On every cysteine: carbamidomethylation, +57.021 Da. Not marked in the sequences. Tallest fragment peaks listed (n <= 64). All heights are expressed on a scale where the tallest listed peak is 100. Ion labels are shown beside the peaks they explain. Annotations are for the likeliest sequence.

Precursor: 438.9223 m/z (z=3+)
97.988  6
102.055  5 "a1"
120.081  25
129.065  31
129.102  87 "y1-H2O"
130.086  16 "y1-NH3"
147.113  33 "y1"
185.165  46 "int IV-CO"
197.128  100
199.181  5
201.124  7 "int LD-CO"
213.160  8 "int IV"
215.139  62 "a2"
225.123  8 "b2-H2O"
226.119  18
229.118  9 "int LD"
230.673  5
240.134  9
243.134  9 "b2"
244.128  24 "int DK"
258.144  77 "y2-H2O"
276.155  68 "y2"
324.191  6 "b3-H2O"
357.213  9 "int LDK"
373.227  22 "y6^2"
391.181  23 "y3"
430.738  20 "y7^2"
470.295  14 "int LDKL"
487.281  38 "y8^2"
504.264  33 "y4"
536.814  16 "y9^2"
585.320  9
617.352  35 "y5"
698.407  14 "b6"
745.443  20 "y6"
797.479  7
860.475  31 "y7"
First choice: EIVLDKLLDEK, 99%
Error: +0.6 ppm | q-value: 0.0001 | Source protein: Transthyretin-like family protein (ttr-18, Q17473) | Taxon: Caenorhabditis elegans | Neutral mass: 1313.745 Da | Residues whose order the peaks leave open: E1-I2

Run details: The material is from Caenorhabditis elegans. Sample conditions: material: whole animals, neuronal proteins labelled by TurboID; genotype: pkc-1(nj3) loss of function; pan-neuronal TurboID; time: young adult; extract: streptavidin-enriched proteins, total peptides. The enzyme used for digestion was trypsin. The instrument was Q Exactive HF, and the fragmentation method was HCD.